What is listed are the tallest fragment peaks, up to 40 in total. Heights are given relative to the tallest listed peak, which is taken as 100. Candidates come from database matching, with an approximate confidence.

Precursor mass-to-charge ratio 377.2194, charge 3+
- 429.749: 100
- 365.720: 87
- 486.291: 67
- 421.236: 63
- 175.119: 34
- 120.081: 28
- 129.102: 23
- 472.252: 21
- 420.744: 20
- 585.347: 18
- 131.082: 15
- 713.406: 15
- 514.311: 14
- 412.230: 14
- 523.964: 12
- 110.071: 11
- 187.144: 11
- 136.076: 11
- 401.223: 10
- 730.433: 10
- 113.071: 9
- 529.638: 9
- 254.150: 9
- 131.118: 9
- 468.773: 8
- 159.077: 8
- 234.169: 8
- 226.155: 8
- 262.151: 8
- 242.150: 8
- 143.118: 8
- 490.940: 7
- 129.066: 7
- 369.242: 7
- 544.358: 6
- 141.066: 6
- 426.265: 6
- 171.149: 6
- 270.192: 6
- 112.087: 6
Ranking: {"GTLQGAALRSR": "high, 99%"}
Elemental formula: C46H84N18O15 | Theoretical neutral mass: 1128.6364 Da | Mass error: +0.0 ppm | Share of listed intensity explained: 70% | Backbone bonds with an ion: 5 of 10 | Taxon: Homo sapiens | Neutral mass: 1128.636 Da | Order not shown by the fragments: G1-T2, G5-R9
Peak assignments:
112.087  imm(R-NH3)
129.066  GA internal
131.082  a2
141.066  b2-H2O
159.077  b2
175.119  y1
242.150  LQ internal
254.150  b3-H2O
262.151  y2
270.192  LR internal
365.720  y7(2+)
401.223  y3-NH3
420.744  y8-H2O(2+)
421.236  y8-NH3(2+)
429.749  y8(2+)
486.291  y9(2+)
514.311  y4-NH3
585.347  y5-NH3
713.406  y7-NH3
730.433  y7

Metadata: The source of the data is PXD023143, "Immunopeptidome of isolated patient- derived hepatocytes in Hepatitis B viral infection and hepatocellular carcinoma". In terms of species, the sample is from Homo sapiens. The sample: extract: HLA-I bound peptides (immunoprecipitation). Keep in mind that nobody digested this sample with a protease before measuring it. Measured on Orbitrap Fusion Lumos (HCD).